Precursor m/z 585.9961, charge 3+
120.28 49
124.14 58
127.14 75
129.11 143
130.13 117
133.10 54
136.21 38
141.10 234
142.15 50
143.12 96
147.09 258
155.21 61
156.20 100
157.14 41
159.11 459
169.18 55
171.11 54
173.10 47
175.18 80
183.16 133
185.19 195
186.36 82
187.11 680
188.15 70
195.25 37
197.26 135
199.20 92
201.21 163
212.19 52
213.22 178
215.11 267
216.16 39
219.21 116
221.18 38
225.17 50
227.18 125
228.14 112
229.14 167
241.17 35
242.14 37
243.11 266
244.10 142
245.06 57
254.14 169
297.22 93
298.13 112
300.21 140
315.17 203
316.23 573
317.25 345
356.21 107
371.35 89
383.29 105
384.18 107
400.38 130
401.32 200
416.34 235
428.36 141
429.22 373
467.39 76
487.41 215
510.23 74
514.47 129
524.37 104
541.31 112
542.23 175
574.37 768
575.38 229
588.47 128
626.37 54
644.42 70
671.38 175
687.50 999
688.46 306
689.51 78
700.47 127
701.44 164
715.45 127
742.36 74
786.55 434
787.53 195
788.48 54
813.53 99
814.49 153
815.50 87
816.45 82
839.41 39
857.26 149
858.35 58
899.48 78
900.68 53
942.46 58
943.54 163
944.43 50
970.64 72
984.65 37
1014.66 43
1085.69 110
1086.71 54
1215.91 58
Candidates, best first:
1. GEEILEADIVLSAVGIK [99%]
Mods: none
Elemental formula: C78H134N18O27
Calculated monoisotopic mass: 1754.9666 Da
Matched intensity: 50%
Backbone bonds with an ion: 12 of 16
Interpreted peaks:
147.09: y1
317.25: y3
416.34: y4
487.41: y5
574.37: y6
687.50: y7
786.55: y8
1014.66: y10
1085.69: y11
187.11: b2
316.23: b3
542.23: b5
671.38: b6
742.36: b7
970.64: b9
129.11: y1-H2O
300.21: y3-NH3
169.18: b2-H2O
298.13: b3-H2O
524.37: b5-H2O
839.41: b8-H2O
626.37: b12-H2O²⁺
159.11: a2
429.22: b4 or b8²⁺
575.38: y6 iso1
688.46: y7 iso1
787.53: y8 iso1
1086.71: y11 iso1

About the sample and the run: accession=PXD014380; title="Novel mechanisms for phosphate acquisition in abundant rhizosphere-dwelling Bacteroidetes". Sample species: Flavobacterium sp. 316. Sample details: strain: DSM2064 (UW101); treatment: phosphate replete; dose: 1.4 mM KH2PO4; medium: Minimal A medium with glucose. For digestion, trypsin was used. The instrument in this experiment was Orbitrap Fusion ETD. Fragment tolerance: 0.5 m/z.